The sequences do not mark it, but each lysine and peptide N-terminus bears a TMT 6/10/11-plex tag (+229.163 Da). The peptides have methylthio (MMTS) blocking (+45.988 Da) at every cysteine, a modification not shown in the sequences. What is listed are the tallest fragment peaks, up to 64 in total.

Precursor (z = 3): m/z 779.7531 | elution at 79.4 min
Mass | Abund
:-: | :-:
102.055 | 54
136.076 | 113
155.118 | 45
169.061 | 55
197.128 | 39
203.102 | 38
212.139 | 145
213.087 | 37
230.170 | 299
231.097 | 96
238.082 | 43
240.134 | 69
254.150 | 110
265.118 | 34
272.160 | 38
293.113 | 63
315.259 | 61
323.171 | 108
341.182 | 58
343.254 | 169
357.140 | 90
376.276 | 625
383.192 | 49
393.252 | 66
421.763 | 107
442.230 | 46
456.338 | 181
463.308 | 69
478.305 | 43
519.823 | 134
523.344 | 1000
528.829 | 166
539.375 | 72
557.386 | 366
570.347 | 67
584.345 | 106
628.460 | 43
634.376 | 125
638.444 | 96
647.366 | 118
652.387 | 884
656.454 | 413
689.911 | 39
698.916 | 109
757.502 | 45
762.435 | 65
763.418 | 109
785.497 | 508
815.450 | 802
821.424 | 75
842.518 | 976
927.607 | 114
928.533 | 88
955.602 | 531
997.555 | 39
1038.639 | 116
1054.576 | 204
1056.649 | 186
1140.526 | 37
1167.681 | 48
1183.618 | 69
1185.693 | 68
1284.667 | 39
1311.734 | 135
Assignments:
m/z 102.055: E immonium
m/z 136.076: Y immonium
m/z 203.102: internal TE-CO
m/z 213.087: internal TE-H2O
m/z 230.170: whole tag
m/z 231.097: internal TE
m/z 254.150: internal GLT-H2O
m/z 265.118: internal YE-CO
m/z 272.160: internal GLT
m/z 293.113: internal YE
m/z 315.259: a1
m/z 343.254: b1
m/z 376.276: y1
m/z 456.338: b2
m/z 523.344: y2
m/z 539.375: b3-H2O
m/z 557.386: b3
m/z 628.460: a4
m/z 634.376: y3-H2O
m/z 638.444: b4-H2O
m/z 652.387: y3
m/z 656.454: b4
m/z 757.502: a5
m/z 785.497: b5
m/z 815.450: y4
m/z 842.518: b6
m/z 927.607: a7
m/z 928.533: y5
m/z 955.602: b7
m/z 997.555: y6-H3PO4
m/z 1038.639: b8-H2O
m/z 1054.576: y7-H3PO4
m/z 1056.649: b8
m/z 1167.681: b9-H2O
m/z 1183.618: y8-H3PO4
m/z 1185.693: b9
m/z 1284.667: y9-H3PO4
m/z 1311.734: b11-H3PO4
Rank 1: ILTVEGLTEGS[+79.9663]LYEFK - 0.99
PTMs: phosphorylation on S11 | Chemical formula: C99[13C]8H172N19[15N]2O34P | Theoretical neutral mass: 2336.2322 Da | Precursor error: +2.2 ppm | Backbone bonds with an ion: 14 of 15

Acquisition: Sample source (organism): Mus musculus. Experimental condition: strain: C57BL/6J; material: quadriceps muscle; extract: TiO2 phosphopeptide enrichment (acetyl-lysine flow-through); sex: male; mixed groups: young, aged, aged + Corylin, pooled reference. Peptides were produced with trypsin as the protease. Instrument = Orbitrap Fusion Lumos.